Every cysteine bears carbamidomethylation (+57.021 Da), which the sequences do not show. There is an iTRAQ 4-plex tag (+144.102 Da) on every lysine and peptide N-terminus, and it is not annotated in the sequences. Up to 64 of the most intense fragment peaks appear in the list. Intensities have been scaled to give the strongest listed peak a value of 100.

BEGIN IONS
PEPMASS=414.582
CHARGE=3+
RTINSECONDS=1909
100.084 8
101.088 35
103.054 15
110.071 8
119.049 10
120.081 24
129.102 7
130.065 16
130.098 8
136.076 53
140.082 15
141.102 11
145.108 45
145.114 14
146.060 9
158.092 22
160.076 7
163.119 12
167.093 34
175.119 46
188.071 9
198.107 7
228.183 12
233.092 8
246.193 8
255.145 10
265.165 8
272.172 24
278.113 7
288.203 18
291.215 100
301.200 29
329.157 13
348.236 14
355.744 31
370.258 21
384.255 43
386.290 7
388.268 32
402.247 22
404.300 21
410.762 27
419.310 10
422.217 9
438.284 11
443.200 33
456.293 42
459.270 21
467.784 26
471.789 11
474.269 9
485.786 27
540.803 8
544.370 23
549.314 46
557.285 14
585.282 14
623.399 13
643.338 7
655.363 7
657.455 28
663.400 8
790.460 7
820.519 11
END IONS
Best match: YNYLKPR
Confidence: very strong, 99%
PTMs: only the fixed ones
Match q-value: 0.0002
Protein's organism: Homo sapiens
Order not fixed by the main ion series: none
Interpreted peaks: [(136.076, "immonium Y"), (145.108, "intact tag"), (158.092, "y1-NH3"), (175.119, "y1"), (255.145, "y2-NH3"), (272.172, "y2"), (402.247, "y5-NH3^2+"), (410.762, "y5^2+"), (422.217, "b2"), (459.270, "y6-NH3^2+"), (467.784, "y6^2+"), (485.786, "b5^2+"), (544.370, "y3"), (557.285, "a3"), (585.282, "b3"), (657.455, "y4"), (663.400, "internal NYLK"), (820.519, "y5")]

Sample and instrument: Source organism: Homo sapiens. The sample: material: brain vessel tissue; groups in itraq mix: control and three intracranial aneurysm subgroups (pooled). The digesting enzyme was trypsin. Setup: LTQ Orbitrap, HCD.